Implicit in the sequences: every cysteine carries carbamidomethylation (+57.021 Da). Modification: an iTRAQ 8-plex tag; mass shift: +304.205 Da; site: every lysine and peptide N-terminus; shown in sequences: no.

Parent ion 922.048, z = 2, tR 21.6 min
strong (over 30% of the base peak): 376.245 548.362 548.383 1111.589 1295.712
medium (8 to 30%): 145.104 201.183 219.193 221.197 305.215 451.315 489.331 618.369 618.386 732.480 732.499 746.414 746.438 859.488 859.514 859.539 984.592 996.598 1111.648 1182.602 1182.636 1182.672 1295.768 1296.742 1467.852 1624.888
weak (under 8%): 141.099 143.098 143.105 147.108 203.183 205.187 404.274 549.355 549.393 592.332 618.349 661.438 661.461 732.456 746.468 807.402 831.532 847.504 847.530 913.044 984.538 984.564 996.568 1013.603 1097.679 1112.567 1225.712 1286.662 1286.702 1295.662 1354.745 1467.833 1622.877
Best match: ALEQLHDALPK (99%)
Share of listed intensity explained: 49%
Backbone bonds with an ion: 10 of 10
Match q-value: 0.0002
Measured neutral mass: 1842.081 Da
Stretches of unproven order: none
Peaks accounted for: b1 = 376.245, y1 = 451.315, b2 = 489.331, y2 = 548.362, b3 = 618.369, y3 = 661.461, y4 = 732.499, b4 = 746.438, y5 = 847.530, b5 = 859.514, p-18(2+) = 913.044, y6 = 984.564, b6 = 996.568, y7 = 1097.679, b7 = 1111.589, b8 = 1182.636, y8 = 1225.712, b9 = 1295.712, y9 = 1354.745, y10 = 1467.852

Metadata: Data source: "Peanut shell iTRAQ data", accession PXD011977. The sample was taken from Arachis hypogaea. Sample conditions: run type: fraction series; material: shell; extract: high-pH reversed-phase peptide fraction; itraq channels: mixed treatment conditions. Digestion protease: trypsin. These spectra were measured on TripleTOF 5600.